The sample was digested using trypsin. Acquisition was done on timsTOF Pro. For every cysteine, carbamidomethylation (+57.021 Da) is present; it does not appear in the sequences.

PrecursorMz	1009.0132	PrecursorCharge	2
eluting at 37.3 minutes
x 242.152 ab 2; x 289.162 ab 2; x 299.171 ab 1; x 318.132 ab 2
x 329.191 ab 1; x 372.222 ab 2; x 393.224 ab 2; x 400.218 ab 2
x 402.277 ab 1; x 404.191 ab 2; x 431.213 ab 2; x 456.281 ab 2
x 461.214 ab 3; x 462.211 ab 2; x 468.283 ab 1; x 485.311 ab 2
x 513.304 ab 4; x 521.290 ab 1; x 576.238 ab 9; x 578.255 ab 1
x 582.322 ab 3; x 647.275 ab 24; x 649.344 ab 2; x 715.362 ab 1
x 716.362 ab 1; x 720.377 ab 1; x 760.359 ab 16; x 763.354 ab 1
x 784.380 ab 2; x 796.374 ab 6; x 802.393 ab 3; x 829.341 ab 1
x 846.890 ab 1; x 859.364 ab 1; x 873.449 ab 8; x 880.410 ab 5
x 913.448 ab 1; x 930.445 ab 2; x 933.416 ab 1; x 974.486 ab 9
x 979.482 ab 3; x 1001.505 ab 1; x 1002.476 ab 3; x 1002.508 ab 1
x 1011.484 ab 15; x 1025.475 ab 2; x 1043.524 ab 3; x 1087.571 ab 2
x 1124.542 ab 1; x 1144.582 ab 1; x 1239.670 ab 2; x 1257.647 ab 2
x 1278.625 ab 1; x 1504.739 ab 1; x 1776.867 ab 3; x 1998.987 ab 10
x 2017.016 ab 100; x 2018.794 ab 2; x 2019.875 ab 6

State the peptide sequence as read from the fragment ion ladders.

The precursor, m/z 1009.0132 with charge state 2+, has neutral mass 2016.012 Da.

y series | from C-terminus | start H2O + H+ (19.018):
y2 289.162: +270.144 = a gap that fits N + R (order open)
y3 404.191: +115.029 = D
y4 461.214: +57.023 = G
y5 576.238: +115.024 = D
y6 647.275: +71.037 = A
y7 760.359: +113.084 = L/I
y8 873.449: +113.090 = L/I
y9 974.486: +101.037 = T
y10 1087.571: +113.085 = L/I
y? 1504.739: +417.168 = residues left unassigned
End of the y ladder to MH+: 512.28 = residues left unassigned

Start at 1.007 (a proton) and follow the b series from the N-terminus:
b2 242.152: +241.145 = a gap that fits L/I + Q (order open)
b3 299.171: +57.019 = G
b4 400.218: +101.047 = T
b5 513.304: +113.086 = L/I
b7 715.362: +202.058 = a gap that fits A + M, or D + S (order open)
b8 802.393: +87.031 = S
b9 930.445: +128.052 = Q
b10 1043.524: +113.079 = L/I
b11 1144.582: +101.058 = T
b12 1257.647: +113.065 = L/I

Together the steps give <241.145>GTL<202.058>SQLTLLADGD<270.144>, with each open stretch written as its mass. Each L may be isoleucine.

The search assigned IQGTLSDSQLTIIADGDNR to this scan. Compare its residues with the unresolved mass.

241.145: IQ, 241.143 by calculation
202.058: SD, 202.059 by calculation
270.144: NR, 270.144 by calculation
Peptide mass: 2016.012 Da (calculated).

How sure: 99%
Fragment ions: 2017.016 [parent], 647.275 [y6], 760.359 [y7], 576.238 [y5], 974.486 [y9], 873.449 [y8], 513.304 [b5], 1043.524 [b10], 582.322 [b6-18], 461.214 [y4], 802.393 [b8], 400.218 [b4], 1239.670 [b12-18], 404.191 [y3], 1087.571 [y10], 784.380 [b8-18], 242.152 [b2], 1257.647 [b12], 372.222 [a4], 485.311 [a5], 456.281 [QLTI internal], 289.162 [y2], 930.445 [b9], 1504.739 [y14], 299.171 [b3], 715.362 [b7], 1144.582 [b11]